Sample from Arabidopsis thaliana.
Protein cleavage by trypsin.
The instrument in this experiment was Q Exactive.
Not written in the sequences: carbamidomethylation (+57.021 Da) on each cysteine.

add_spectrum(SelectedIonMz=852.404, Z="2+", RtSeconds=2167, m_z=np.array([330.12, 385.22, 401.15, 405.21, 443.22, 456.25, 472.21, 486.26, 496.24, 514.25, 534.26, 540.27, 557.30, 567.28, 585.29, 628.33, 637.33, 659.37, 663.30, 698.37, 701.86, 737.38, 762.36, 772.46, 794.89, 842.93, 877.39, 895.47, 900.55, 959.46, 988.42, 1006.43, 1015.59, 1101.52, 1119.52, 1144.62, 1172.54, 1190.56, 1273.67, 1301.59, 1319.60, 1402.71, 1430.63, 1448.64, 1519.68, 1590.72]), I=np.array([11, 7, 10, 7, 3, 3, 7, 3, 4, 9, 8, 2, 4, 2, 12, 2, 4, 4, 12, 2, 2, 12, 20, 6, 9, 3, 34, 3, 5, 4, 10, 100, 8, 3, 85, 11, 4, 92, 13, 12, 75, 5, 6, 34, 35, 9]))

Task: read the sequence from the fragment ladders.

The uncharged mass of the precursor at m/z 852.404 (2+) is 1702.793 Da.

The y-ion series, read from the C-terminus, with a start of 19.018 (water plus a proton):
y ion 405.21: +386.19 = a gap, left open
y ion 534.26: +129.05 = E
y ion 663.30: +129.04 = E
y ion 762.36: +99.06 = V
y ion 877.39: +115.03 = D
y ion 1006.43: +129.04 = E
y ion 1119.52: +113.09 = L/I
y ion 1190.56: +71.04 = A
y ion 1319.60: +129.04 = E
y ion 1448.64: +129.04 = E
y ion 1519.68: +71.04 = A
y ion 1590.72: +71.04 = A
Step from the final y ion to the whole peptide (MH+): 113.08 = L/I

Beginning at a proton (1.007), read the b ions from the N-terminus:
b ion 514.25: +513.24 = a gap, left open
b ion 585.29: +71.04 = A
b ion 698.37: +113.08 = L/I

The steps fix LAAEEALEDVEE{386.19}, where a mass stands for residues that they leave open. Mass does not tell L from I, so L stands for either.

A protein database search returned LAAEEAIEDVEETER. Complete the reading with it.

- TER: calculated 386.191, observed 386.19
The whole peptide comes to 1702.790 Da, against 1702.793 measured.

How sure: 0.99
What each peak is: 405.21 -> y3, 534.26 -> y4, 663.30 -> y5, 762.36 -> y6, 877.39 -> y7, 1006.43 -> y8, 1119.52 -> y9, 1190.56 -> y10, 1319.60 -> y11, 1448.64 -> y12, 1519.68 -> y13, 1590.72 -> y14, 514.25 -> b5, 585.29 -> b6, 698.37 -> b7, 988.42 -> y8-18, 1101.52 -> y9-18, 1172.54 -> y10-18, 1301.59 -> y11-18, 1430.63 -> y12-18, 496.24 -> b5-18, 567.28 -> b6-18, 486.26 -> a5, 557.30 -> a6, 443.22 -> internal-EEAI